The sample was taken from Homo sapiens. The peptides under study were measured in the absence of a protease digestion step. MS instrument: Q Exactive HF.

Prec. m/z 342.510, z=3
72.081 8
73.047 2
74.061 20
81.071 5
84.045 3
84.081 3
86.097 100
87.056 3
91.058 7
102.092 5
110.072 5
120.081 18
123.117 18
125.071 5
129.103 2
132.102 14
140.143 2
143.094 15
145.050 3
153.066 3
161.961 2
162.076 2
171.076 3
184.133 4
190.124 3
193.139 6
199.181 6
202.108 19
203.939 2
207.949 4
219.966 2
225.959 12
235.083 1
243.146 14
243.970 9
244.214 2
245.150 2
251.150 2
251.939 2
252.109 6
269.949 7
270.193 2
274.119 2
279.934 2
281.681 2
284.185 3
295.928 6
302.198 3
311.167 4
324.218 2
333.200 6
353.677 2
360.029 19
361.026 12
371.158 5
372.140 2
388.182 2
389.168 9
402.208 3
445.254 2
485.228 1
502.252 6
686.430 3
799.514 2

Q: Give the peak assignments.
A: 74.061 [imm. T], 86.097 [imm. L/I], 87.056 [a1], 110.072 [imm. H], 120.081 [imm. F], 132.102 [y1], 235.083 [b2-17], 252.109 [b2], 353.677 [b6(2+)], 371.158 [b3-18], 372.140 [b3-17], 388.182 [b7-18(2+)], 389.168 [b3], 485.228 [b4-17], 502.252 [b4]

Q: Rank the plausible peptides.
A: NHHLFGSTL
Probability: 99%

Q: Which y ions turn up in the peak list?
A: y1.

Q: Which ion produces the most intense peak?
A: The identity of the m/z 86.097 peak is imm. L/I: the immonium ion of leucine or isoleucine.

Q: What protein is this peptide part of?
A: TBC1 domain family member 23 (TBC1D23, Q9NUY8), residues 294 to 302.